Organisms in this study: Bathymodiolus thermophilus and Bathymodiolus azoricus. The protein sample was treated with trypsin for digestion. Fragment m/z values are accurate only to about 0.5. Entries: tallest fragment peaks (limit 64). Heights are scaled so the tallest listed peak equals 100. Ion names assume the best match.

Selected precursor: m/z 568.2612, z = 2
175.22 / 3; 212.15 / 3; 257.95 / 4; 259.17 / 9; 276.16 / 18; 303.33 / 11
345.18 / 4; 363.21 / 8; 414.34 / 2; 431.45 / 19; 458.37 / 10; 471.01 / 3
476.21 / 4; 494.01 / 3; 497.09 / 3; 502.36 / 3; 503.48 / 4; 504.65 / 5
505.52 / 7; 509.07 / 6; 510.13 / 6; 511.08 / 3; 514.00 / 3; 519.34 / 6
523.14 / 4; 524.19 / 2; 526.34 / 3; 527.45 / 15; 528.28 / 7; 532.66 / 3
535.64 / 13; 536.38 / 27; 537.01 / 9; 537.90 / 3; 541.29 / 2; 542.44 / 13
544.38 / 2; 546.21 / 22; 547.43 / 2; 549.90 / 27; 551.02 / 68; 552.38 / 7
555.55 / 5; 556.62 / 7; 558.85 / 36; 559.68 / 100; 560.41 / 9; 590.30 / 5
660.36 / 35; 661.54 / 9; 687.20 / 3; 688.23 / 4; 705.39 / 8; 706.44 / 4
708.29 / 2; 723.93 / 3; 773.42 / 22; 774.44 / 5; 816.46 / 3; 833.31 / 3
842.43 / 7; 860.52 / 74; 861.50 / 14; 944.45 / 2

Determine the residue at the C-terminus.
Residue: arginine (R).

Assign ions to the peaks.
175.22	y1+
259.17	b2-NH3+
276.16	b2+
303.33	y2+
345.18	b3-H2O+
363.21	b3+
414.34	y3-NH3+
431.45	y3+
458.37	b4-H2O+
476.21	b4+
546.21	y4+
559.68	p-H2O++
590.30	b5+
660.36	y5+
661.54	y5+ iso1
705.39	b6+
706.44	b6+ iso1
773.42	y6+
774.44	y6+ iso1
816.46	b7-NH3+
842.43	y7-H2O+
860.52	y7+
861.50	y7+ iso1
944.45	b8-NH3+

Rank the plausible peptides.
M(ox)QSLNDQQR - 0.99

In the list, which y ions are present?
y1, y2, y3, y4, y5, y6 and y7.